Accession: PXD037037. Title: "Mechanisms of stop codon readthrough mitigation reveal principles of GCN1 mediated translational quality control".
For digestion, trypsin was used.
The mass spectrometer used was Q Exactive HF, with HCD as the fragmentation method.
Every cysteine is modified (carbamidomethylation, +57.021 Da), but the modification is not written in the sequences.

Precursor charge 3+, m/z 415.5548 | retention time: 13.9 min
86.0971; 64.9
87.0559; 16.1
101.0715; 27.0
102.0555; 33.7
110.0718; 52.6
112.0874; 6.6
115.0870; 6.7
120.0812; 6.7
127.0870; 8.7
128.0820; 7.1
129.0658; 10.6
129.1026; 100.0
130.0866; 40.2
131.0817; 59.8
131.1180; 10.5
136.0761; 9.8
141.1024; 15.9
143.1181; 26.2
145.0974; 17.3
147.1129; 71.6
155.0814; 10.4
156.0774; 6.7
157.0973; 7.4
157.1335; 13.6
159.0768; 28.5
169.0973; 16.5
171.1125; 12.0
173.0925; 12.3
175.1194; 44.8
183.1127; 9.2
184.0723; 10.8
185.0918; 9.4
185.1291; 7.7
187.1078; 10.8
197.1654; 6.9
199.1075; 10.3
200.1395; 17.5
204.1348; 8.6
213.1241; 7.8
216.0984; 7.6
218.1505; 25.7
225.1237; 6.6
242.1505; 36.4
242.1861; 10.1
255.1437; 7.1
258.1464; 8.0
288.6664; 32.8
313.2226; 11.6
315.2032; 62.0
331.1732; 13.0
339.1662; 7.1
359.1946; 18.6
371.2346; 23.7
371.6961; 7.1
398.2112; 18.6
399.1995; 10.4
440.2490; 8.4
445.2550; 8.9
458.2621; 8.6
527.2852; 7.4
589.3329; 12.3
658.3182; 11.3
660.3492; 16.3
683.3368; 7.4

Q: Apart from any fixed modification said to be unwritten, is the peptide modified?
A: Nope.

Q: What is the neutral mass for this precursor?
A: Multiplying (m/z − 1.00728) by 3 gives a neutral mass of 1243.643 Da.

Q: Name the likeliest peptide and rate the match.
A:
- KLESNQETPAK	99%

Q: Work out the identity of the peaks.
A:
- 147.11: y1
- 218.15: y2
- 315.20: y3
- 242.19: b2
- 458.26: b4
- 129.10: y1-H2O
- 130.09: y1-NH3
- 200.14: y2-H2O
- 527.29: y5-H2O
- 440.25: b4-H2O
- 683.34: b6-NH3
- 86.10: imm(L/I)
- 87.06: imm(N)
- 101.07: imm(Q)
- 102.06: imm(E)

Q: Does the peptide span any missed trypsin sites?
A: 1: after K1.

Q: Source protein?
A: Arrestin C-terminal-like domain-containing protein (arrd-25, Q17624, Caenorhabditis elegans), residues 244 to 254.